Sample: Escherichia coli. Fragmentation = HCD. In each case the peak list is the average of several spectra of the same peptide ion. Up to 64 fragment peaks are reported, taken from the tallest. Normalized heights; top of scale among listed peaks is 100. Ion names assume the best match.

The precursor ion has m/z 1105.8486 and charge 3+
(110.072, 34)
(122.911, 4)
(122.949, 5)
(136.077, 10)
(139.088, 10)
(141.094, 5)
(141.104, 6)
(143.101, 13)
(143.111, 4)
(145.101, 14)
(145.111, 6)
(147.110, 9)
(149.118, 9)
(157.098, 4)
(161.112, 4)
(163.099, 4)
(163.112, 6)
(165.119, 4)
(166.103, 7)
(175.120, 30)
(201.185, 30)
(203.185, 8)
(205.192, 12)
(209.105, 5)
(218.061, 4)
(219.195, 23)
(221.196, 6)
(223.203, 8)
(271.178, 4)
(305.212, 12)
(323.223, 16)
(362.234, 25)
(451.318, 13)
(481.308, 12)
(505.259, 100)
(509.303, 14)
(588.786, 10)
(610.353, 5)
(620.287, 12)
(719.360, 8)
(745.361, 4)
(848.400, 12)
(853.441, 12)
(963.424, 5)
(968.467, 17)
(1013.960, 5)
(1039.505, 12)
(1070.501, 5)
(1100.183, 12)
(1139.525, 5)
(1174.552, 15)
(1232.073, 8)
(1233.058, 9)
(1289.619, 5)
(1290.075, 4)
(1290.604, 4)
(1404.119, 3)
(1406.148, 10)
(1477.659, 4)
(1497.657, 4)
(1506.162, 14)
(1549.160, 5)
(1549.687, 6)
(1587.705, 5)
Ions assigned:
  175.120 y1 +R
  505.259 y4 +GC[Carbamidomethyl]I
  620.287 y5 +N[Deamidated]
  719.360 y6 +V
  848.400 y7 +E
  963.424 y8 +D
  745.361 y12(2+)
  1013.960 y16(2+)
  1070.501 y17(2+) +I
  1174.552 y19(2+) +AH
  1232.073 y20(2+) +D
  1404.119 y23(2+) +TQD
  1477.659 y24(2+) +F
  362.234 b1 +[iTRAQ8plex]-G
  509.303 b2 +F
  610.353 b3 +T
  853.441 b5 +QD
  968.467 b6 +D
  1039.505 b7 +A
  588.786 b8(2+) +H
  1406.148 b21(2+)
  271.178 y2-NH3
  1290.604 b19-NH3(2+)
  1506.162 b23-NH3(2+)
  481.308 a2
  1100.183 p-NH3(3+)
  209.105 int(AH)
  218.061 int(GC[Carbamidomethyl])
  110.072 immonium H
  305.212 whole tag
Proposed peptides:
1. [iTRAQ8plex]-GFTQDDAHIFC[Carbamidomethyl]TEEQIRDEVN[Deamidated]GC[Carbamidomethyl]IR	firm
Modified residues: an iTRAQ 8-plex tag on the N-terminus, carbamidomethylation on C11, deamidation on N21 and carbamidomethylation on C23
Molecular formula: C132[13C]7H215N40[15N]O49S2
Calculated monoisotopic mass: 3314.5239 Da
Organism: Escherichia coli
Residues the ladder does not order: Q4-D5, F10-E13, E14-R17, G22-I24